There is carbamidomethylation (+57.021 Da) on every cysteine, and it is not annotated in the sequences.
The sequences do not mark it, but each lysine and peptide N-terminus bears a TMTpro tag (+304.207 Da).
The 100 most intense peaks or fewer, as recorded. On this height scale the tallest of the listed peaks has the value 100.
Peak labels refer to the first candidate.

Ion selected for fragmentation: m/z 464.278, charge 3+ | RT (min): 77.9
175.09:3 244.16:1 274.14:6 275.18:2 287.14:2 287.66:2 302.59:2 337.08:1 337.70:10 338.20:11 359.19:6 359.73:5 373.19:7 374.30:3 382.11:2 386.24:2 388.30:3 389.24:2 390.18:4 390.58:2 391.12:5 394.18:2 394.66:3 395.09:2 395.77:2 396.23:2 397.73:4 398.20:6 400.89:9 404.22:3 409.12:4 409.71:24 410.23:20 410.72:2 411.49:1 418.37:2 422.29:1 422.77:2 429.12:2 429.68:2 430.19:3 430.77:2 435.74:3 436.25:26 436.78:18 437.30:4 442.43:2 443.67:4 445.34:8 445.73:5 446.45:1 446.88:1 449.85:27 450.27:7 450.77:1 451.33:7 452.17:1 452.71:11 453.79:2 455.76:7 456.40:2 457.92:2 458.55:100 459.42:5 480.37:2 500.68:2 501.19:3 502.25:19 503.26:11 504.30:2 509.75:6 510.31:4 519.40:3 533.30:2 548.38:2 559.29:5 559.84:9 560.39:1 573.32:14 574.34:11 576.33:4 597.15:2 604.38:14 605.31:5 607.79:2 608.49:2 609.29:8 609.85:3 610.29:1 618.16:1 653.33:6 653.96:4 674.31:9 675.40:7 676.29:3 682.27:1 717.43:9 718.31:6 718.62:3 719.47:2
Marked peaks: [(175.09, "y1 +R"), (274.14, "y2 +V"), (373.19, "y3 +V"), (502.25, "y4 +E"), (573.32, "y5 +A"), (287.14, "y5++"), (674.31, "y6 +T"), (337.70, "y6++"), (394.18, "y7++ +L"), (604.38, "b3 +IGE"), (717.43, "b4 +L"), (409.71, "b5++ +T"), (445.34, "b6++ +A"), (449.85, "y8-H2O++"), (400.89, "b5-H2O++"), (436.25, "b6-H2O++"), (576.33, "a3"), (605.31, "b3 M+1")]
Peptide call: IGELTAEVVR, 0.99
PTMs: only the fixed ones | Molecular formula: C55[13C]7H108N14[15N]2O19 | Calculated mass: 1389.8152 Da | Backbone bonds with an ion: 7 of 9 | Protein: GDP-mannose 6-dehydrogenase (KY5_0166c, A0A291Q116) | Residues: 51-60 | Species: Streptomyces formicae

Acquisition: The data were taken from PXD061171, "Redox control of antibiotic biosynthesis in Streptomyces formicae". The biological material was derived from Streptomyces formicae. Conditions of this sample: material: whole-cell biomass; medium: SFM agar; time: 5 days growth. Digestion enzyme: trypsin. The spectra come from Orbitrap Eclipse, and fragmentation was by CID. Fragments were measured at unit resolution, so match them within 0.5 m/z.